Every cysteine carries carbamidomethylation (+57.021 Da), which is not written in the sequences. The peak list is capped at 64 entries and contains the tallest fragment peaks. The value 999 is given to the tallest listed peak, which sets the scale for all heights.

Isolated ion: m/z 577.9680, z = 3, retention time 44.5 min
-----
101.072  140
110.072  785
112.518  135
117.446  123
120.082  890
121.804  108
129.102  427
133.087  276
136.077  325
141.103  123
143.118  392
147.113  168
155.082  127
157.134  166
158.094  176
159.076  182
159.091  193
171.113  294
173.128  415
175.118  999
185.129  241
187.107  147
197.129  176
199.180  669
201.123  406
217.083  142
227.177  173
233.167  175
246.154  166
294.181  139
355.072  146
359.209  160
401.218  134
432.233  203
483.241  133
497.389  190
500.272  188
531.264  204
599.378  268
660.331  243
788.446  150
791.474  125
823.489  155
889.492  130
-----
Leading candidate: IIAVDTDDTKLDWAR
Chance of being right: 90%
Modifications: none
Backbone bonds with an ion: 6 of 14
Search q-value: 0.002
Protein: S-(Hydroxymethyl)mycothiol dehydrogenase (adhE2, A0A045GYG7)
Location: 207-221
Observed mass: 1730.882 Da
Order taken from the database: A3-D8, K10-D12
Ions assigned: y_1-NH3 = 158.094, Imm-W = 159.091, y_1 = 175.118, a_2 = 199.180, b_2 = 227.177, y_2 = 246.154, y_3 = 432.233, y_6 = 788.446, y_7 = 889.492

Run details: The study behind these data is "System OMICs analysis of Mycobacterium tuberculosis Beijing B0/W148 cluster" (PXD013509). The biological material was derived from Mycobacterium tuberculosis. Conditions of this sample: material: cells; medium: Middlebrook 7H9 with OADC; extract: whole-cell lysate, in-gel trypsin digest. Enzyme: trypsin. Spectra were acquired on Q Exactive.